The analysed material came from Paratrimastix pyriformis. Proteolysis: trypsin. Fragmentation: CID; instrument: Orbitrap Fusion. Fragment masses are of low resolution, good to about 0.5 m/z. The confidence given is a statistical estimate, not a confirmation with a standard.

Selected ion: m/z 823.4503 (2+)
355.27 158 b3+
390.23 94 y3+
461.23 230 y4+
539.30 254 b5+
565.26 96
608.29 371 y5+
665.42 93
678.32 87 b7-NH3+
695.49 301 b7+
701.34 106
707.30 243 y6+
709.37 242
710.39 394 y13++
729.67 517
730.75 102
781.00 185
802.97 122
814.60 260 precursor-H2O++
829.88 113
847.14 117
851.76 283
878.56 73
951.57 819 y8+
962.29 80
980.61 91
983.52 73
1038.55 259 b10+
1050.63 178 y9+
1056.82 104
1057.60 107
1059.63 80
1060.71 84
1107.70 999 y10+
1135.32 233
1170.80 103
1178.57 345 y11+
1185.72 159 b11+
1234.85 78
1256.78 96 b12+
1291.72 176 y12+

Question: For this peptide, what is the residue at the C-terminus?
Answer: R = arginine.

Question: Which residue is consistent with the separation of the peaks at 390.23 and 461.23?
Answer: Here the gap is 71.00, a match for alanine (A) with its residue mass of 71.04.

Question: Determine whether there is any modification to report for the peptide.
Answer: Nope.

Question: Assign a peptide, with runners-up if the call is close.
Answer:
#1 LLQLAGVEDVFANTR	99%

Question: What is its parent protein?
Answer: Small ribosomal subunit protein uS5 (PAPYR_3438, A0ABQ9YN29), residues 204 to 218.

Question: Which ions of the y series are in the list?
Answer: y3, y4, y5, y6, y8, y9, y10, y11, y12 and y13.